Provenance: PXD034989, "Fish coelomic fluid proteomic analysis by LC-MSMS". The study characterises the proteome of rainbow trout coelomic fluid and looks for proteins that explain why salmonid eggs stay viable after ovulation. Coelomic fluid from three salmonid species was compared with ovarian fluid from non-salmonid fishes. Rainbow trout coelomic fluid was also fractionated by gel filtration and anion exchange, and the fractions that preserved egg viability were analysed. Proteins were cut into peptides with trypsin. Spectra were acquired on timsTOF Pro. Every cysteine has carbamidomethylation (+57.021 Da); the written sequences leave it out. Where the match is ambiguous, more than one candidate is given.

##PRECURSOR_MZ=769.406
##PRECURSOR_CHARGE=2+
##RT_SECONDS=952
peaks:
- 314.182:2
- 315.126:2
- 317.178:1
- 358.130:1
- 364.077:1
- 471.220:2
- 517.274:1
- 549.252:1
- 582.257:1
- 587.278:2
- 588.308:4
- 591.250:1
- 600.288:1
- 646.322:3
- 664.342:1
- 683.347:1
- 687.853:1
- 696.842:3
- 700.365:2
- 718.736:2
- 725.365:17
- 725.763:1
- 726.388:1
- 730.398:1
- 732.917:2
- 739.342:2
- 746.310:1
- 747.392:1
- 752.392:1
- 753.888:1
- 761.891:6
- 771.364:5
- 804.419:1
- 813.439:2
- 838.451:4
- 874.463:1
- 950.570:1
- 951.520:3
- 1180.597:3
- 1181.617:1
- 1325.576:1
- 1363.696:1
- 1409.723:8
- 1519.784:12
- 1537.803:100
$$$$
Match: KTQNDLIHAENVR
Confidence: low, 50%
Next best: KTQNDIIHAENVR (low, 50%)
Neutral mass: 1536.797 Da
Ions assigned (best match): precursor at 1537.803, y6 at 725.365, y12 at 1409.723, y5 at 588.308, y7 at 838.451, y12-NH3++ at 696.842, y8 at 951.520, y11-NH3++ at 646.322, y10 at 1180.597, b7 at 813.439, b5 at 587.278, QNDL internal at 471.220, b6 at 700.365, y4 at 517.274, b12 at 1363.696, b6-NH3 at 683.347